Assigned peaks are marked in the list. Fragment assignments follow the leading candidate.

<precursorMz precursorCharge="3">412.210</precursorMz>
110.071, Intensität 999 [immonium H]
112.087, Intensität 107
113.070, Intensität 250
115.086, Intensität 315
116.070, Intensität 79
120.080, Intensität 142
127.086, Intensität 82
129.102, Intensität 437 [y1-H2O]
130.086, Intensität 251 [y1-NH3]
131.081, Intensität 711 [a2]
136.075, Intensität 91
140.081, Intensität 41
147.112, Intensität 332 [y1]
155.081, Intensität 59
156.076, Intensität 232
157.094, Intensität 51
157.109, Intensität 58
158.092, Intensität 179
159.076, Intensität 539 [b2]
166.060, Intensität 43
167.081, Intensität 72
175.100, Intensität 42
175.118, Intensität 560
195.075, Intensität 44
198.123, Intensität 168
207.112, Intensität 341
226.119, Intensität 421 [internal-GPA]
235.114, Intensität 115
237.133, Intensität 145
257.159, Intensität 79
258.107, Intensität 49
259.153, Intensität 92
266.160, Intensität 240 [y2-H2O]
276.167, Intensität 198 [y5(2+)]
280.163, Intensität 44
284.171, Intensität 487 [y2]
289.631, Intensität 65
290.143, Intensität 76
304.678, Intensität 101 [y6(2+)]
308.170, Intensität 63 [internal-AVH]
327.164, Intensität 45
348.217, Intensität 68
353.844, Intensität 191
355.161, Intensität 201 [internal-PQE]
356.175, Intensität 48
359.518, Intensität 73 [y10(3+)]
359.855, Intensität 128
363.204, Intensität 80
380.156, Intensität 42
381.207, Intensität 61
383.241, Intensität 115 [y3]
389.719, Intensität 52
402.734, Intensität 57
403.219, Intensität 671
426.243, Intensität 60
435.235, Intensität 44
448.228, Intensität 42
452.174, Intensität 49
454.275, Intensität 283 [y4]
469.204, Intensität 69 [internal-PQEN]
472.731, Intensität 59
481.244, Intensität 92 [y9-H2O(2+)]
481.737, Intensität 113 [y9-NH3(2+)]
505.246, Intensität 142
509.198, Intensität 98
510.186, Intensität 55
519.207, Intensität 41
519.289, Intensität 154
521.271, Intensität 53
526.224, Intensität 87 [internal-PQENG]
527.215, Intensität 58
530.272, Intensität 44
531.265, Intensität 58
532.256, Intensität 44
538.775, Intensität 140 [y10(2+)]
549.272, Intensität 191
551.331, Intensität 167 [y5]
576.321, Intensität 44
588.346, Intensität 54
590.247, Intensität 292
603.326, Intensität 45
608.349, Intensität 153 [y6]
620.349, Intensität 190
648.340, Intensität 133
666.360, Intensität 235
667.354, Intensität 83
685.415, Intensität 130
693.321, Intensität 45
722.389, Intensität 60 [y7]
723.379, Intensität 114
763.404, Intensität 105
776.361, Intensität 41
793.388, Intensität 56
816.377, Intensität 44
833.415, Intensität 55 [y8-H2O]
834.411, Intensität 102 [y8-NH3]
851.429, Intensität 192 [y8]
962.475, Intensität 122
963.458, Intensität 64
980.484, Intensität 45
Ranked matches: {"ASPQENGPAVHK": "secure, 99%"}
Chemical formula: C52H83N17O18
Calculated monoisotopic mass: 1233.6102 Da
Intensity explained: 45%
Bonds covered: 9 of 11
Source protein: Protein PRRC2B (PRRC2B, Q5JSZ5)
Position in protein: 562-573
Organism: Homo sapiens
Precursor neutral mass: 1233.608 Da

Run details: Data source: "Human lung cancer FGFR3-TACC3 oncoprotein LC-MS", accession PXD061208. The sample was prepared from Homo sapiens. The sample: strain: A549; material: cell lysate immunoprecipitate; genotype: FGFR3 overexpression; extract: anti-FLAG immunoprecipitation. Digestion protease: trypsin. MS instrument: Orbitrap Exploris 480 | fragmentation: HCD.